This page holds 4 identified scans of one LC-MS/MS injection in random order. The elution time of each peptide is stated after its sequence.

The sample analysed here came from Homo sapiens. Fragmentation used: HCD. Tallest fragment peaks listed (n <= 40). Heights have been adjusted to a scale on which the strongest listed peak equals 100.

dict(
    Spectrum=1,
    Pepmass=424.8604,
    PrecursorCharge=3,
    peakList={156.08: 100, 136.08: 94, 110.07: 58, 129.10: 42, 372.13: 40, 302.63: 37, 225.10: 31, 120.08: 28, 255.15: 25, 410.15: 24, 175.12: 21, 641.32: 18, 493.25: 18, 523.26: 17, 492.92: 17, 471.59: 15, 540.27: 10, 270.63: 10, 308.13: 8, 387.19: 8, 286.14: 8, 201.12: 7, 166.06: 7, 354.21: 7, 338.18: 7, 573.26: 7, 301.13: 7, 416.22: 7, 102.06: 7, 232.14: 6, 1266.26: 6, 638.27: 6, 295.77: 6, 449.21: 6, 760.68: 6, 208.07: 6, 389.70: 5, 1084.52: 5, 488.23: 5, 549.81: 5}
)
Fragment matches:
110.07  imm H
136.08  imm Y
156.08  y1
225.10  b2
255.15  y2
286.14  int(DAV)
308.13  b3-CH4SO
354.21  y3
372.13  b3
387.19  int(TDAV)
540.27  y5
641.32  y6
Match: SHM(ox)PYTDAVVH [99%]
RT: 53.0 min

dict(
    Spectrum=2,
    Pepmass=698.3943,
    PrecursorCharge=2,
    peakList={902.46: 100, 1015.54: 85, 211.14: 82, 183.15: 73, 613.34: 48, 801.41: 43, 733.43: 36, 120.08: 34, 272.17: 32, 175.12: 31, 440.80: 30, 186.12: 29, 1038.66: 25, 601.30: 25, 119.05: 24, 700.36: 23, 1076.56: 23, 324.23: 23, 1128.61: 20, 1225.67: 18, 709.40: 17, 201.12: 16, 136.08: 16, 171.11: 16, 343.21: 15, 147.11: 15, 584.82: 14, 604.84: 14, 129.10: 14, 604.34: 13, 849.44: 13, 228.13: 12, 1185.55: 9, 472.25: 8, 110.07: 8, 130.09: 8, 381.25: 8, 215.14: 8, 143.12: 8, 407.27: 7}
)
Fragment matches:
143.12  a2
171.11  b2
175.12  y1
183.15  int(PL-CO)
201.12  int(TV)
211.14  int(PL)
215.14  int(LT)
272.17  y2
324.23  int(PLL)
343.21  y3
381.25  b4
472.25  y4
601.30  y5
604.34  y11-H2O^2+
604.84  y11-H2O^2+ isotope
613.34  y11^2+
700.36  y6
801.41  y7
902.46  y8
1015.54  y9
1225.67  y11
Match: VAPLLTTVEEAPR [99%]
RT: 132.4 min

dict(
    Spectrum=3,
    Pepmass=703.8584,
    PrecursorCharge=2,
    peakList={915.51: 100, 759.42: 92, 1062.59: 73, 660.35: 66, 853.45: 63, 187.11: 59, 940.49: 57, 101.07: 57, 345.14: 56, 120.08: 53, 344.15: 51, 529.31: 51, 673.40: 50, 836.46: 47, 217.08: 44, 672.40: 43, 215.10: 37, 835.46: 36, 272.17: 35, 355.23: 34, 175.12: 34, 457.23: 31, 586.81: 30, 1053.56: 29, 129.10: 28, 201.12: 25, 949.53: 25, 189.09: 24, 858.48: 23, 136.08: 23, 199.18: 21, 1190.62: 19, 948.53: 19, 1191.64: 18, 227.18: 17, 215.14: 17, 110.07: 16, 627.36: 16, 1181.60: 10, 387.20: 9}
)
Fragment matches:
101.07  imm Q
120.08  imm F
175.12  y1
189.09  a2
201.12  int(TV)
217.08  b2
272.17  y2
345.14  b3
387.20  int(GVVM)
529.31  y5
586.81  y11-H2O^2+
660.35  y6
759.42  y7
858.48  y8
915.51  y9
1062.59  y10
1190.62  y11
Match: SEQFGVVMGTVPR [99%]
RT: 126.2 min

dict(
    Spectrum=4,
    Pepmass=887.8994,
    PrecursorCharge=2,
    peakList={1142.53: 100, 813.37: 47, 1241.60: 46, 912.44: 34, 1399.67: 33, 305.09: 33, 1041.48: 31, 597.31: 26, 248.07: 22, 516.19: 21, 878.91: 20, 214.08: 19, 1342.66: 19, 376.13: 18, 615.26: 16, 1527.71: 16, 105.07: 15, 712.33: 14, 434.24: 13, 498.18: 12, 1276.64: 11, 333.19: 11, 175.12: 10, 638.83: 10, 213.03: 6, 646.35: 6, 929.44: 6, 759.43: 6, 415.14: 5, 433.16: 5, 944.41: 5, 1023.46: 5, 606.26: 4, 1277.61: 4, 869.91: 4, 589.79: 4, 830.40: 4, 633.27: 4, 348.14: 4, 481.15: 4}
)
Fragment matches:
175.12  y1
248.07  b2
305.09  b3
333.19  y3
348.14  a4
376.13  b4
415.14  b5-H2O
433.16  b5
434.24  y4
516.19  b6-H2O
615.26  b7-H2O
633.27  b7
712.33  y6
813.37  y7
878.91  prec-H2O^2+
912.44  y8
944.41  b10-H2O
1041.48  y9
1142.53  y10
1241.60  y11
1342.66  y12
1399.67  y13
1527.71  y15
Match: SC(cam)GAGTVTEVTDYTTGR [99%]
RT: 97.2 min